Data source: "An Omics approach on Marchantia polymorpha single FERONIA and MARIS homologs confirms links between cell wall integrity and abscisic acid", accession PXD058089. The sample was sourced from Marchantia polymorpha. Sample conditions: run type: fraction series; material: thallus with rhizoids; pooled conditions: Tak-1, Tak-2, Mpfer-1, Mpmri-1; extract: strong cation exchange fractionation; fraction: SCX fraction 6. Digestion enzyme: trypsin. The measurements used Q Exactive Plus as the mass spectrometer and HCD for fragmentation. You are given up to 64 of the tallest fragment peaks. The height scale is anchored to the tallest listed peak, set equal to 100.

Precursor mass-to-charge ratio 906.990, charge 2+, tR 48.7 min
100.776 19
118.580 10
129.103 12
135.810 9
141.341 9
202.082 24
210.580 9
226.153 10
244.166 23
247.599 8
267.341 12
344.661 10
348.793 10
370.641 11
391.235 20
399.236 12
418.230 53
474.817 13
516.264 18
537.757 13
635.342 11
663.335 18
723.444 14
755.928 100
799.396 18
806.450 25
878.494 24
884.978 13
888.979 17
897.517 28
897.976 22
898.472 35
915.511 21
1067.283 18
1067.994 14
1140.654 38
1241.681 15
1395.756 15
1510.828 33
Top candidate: NSTPATTPKPTVSLPSSK
Match confidence: 0.90
Formula: C78H133N21O28; Theoretical neutral mass: 1811.9629 Da; Bond coverage: 5 of 17; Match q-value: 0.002; Neutral mass: 1811.965 Da
Peak annotations: y1-H2O at 129.103, b2 at 202.082, int(PK) at 226.153, y4 at 418.230, y15(2+) at 755.928, y16(2+) at 806.450, y9-H2O at 897.517, precursor-H2O(2+) at 897.976, b9 at 898.472, y9 at 915.511, y11 at 1140.654, b14 at 1395.756, y15 at 1510.828